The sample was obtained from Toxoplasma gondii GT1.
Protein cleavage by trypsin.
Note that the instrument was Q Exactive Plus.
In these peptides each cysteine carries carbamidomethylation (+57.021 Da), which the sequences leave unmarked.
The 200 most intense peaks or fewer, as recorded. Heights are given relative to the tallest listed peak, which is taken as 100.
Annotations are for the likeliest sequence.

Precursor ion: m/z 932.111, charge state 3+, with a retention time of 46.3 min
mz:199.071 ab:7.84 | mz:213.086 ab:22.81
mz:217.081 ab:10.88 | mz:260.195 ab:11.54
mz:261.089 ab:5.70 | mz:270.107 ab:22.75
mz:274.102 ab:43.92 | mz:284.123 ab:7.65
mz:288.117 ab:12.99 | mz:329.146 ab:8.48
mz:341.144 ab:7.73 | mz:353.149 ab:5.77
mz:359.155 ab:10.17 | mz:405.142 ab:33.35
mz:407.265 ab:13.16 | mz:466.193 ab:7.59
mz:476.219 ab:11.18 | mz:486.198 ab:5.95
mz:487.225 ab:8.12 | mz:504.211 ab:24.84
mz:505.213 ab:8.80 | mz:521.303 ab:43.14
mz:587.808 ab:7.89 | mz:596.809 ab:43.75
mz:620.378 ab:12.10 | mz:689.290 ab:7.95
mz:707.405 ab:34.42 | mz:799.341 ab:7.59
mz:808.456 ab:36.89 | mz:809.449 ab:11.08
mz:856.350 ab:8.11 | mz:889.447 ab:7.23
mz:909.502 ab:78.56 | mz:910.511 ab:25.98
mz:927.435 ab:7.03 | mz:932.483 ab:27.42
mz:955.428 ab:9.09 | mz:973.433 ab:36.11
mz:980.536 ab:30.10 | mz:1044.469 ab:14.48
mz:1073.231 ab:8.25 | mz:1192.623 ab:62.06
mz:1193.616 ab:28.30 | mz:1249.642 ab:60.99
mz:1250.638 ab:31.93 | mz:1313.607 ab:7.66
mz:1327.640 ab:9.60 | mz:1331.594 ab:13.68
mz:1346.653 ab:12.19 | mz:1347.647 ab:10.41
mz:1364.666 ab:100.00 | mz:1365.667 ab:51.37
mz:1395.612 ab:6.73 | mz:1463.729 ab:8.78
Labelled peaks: y(2) +LK 260.195; y(3) +F 407.265; y(4) +N 521.303; y(5) +V 620.378; y(6) +S 707.405; y(7) +T 808.456; y(8) +T 909.502; y(9) +A 980.536; y(11) +PD 1192.623; y(11)++ 596.809; y(12) +G 1249.642; y(13) +D 1364.666; y(14) +V 1463.729; b(3) +SGE 274.102; b(4) +M 405.142; b(5) +V 504.211; b(7) +GQ 689.290; b(11) 973.433; b(12) +A 1044.469; b(15) +SEA 1331.594; y(11)-H2O++ 587.808; y(13)-H2O 1346.653; b(5)-H2O 486.198; b(9)-H2O 799.341; b(10)-H2O 856.350; b(11)-H2O 955.428; a(5) 476.219; int(SE-H2O) 199.071; int(PD) 213.086; int(SE) 217.081; int(EM) 261.089; int(DGP) 270.107; int(PDA) 284.123; int(ASE) 288.117; int(GPDA) 341.144; int(ASEA) 359.155; b(5) iso1 505.213; y(8) iso1 910.511; y(11) iso1 1193.616; y(12) iso1 1250.638; y(13)-H2O iso1 1347.647; y(13) iso1 1365.667
Matches:
* SGEMVGQGAGVASEAVDGPDATTSVNFLK [99%]
Modified residues: none | Formula: C117H188N32O45S | Calculated monoisotopic mass: 2793.3127 Da | Explained intensity: 90% | Bonds covered: 18 of 28 | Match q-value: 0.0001 | Residues whose order the peaks leave open: S1-E3, G6-Q7, G8-V11, S13-A15, P19-D20, L28-K29